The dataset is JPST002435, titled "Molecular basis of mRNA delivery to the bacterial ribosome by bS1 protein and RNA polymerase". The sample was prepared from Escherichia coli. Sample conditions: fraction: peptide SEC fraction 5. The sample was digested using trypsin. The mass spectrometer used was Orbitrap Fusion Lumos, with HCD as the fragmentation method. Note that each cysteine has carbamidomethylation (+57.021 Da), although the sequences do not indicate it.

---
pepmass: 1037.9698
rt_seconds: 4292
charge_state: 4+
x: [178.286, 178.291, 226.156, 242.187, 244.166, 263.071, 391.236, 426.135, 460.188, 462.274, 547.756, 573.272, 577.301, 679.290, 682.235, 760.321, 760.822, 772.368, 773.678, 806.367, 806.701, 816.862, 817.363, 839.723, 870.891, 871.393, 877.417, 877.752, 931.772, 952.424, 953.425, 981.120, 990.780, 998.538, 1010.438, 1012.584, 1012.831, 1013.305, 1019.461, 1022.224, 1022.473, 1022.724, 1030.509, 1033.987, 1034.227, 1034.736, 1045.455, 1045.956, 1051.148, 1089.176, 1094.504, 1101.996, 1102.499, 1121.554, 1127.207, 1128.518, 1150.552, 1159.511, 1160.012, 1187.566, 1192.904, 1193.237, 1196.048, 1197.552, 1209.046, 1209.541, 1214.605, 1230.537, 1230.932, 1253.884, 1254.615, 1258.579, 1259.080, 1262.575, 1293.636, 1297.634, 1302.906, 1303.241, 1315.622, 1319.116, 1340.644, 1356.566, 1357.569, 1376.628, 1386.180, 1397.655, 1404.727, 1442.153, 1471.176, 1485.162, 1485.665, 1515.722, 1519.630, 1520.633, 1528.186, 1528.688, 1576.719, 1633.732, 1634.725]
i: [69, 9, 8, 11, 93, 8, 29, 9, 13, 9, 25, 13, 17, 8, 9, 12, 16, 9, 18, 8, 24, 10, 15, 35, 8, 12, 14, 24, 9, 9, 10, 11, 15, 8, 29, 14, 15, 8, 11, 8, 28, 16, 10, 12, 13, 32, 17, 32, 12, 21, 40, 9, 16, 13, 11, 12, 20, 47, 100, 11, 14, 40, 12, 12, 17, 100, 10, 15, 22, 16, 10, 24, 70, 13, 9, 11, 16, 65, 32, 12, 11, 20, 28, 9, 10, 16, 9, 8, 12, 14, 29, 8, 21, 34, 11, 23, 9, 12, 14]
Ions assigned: 244.166 [y2], 391.236 [y3], 462.274 [y4], 577.301 [y5], 1094.504 [y9], 547.756 [y9^2], 1209.541 [y10], 1356.566 [y11], 1519.630 [y12], 760.321 [y12^2], 816.862 [y13^2], 871.393 [b15^2], 1010.438 [b17^2], 1045.956 [b18^2], 1102.499 [b19^2], 1160.012 [b20^2], 773.678 [b20^3], 806.701 [b21^3], 1259.080 [b22^2], 839.723 [b22^3], 1315.622 [b23^2], 877.417 [b23^3], 931.772 [b24^3], 1528.186 [b26^2], 1576.719 [b27^2], 226.156 [y2-H2O], 1196.048 [y20-NH3^2], 760.822 [y12^2+i], 817.363 [y13^2+i], 877.752 [b23^3+i], 1357.569 [y11+i], 1520.633 [y12+i], 1528.688 [b26^2+i]
Proposed sequence: TYLNGDHVTHPDFMLYDALDVVLYM[Oxidation]DPM[Oxidation]CLDAFPK
Estimated confidence: very likely
Modified residues: oxidation on M25 and oxidation on M28; Elemental formula: C187H274N42O57S4; Theoretical neutral mass: 4147.8716 Da; Explained intensity: 48%; Species: Schistosoma japonicum; Observed mass: 4147.850 Da; Residues the ladder does not order: T1-L15, Y16-D17, M28-L30, P34-K35